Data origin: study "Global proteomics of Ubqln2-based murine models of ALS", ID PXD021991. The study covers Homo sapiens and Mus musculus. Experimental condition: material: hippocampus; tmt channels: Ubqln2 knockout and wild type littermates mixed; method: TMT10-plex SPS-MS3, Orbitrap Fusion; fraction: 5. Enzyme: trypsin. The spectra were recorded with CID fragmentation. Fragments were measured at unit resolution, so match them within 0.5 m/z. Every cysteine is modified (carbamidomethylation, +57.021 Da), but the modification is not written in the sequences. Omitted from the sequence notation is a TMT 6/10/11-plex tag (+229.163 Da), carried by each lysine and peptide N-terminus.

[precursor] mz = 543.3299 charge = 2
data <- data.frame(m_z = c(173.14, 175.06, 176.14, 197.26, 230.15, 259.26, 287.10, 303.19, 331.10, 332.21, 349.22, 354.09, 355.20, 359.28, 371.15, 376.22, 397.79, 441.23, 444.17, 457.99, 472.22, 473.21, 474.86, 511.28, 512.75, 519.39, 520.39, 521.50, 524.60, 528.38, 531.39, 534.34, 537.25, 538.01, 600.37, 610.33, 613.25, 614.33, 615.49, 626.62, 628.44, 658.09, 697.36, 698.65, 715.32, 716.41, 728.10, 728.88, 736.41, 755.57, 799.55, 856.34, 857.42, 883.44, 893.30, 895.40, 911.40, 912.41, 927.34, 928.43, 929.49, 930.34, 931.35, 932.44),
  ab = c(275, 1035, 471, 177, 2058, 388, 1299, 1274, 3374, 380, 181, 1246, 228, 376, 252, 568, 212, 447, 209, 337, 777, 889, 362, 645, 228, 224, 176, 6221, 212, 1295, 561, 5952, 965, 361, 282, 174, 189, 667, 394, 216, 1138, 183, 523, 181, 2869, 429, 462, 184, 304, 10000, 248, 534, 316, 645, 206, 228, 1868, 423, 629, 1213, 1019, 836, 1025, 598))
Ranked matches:
1. TPSISPVR, probability 95%
Modifications: only the fixed ones
Precursor mass error: +0.8 ppm
Matched intensity: 52%
Backbone bonds with an ion: 4 of 7
Precursor neutral mass: 1084.645 Da
Residues the ladder does not order: P2-I4, P6-V7
Ions assigned: 755.57 = y7 | 534.34 = precursor-H2O++ | 331.10 = b1 | 715.32 = b5 | 911.40 = b7 | 303.19 = a1 | 354.09 = y3-NH3 | 628.44 = b4 | 175.06 = y1 | 883.44 = a7 | 697.36 = b5-H2O | 441.23 = y4-NH3 | 716.41 = b5 iso1 | 912.41 = b7 iso1 | 600.37 = a4 | 371.15 = y3 | 355.20 = y3-NH3 iso1 | 610.33 = b4-H2O